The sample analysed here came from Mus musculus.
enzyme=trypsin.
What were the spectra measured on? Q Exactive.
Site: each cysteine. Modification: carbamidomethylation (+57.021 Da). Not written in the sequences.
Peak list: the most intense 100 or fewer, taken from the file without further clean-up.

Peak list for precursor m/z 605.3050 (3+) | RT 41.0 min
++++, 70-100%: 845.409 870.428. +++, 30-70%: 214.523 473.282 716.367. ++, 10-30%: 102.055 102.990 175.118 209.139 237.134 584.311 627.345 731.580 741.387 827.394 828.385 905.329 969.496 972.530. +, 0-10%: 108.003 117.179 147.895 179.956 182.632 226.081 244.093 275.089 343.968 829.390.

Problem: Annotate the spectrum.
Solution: {"102.055": "imm(E)", "175.118": "y1", "226.081": "internal EN-H2O", "244.093": "internal EN", "473.282": "y3", "584.311": "y4-H2O", "627.345": "b5", "716.367": "y5", "741.387": "b6", "827.394": "y6-H2O", "828.385": "y6-NH3", "829.390": "y6-NH3 M+1", "845.409": "y6", "870.428": "b7", "969.496": "b8"}

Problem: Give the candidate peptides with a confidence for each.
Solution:
1. VRELENEVENEQK(+42.01)R 0.99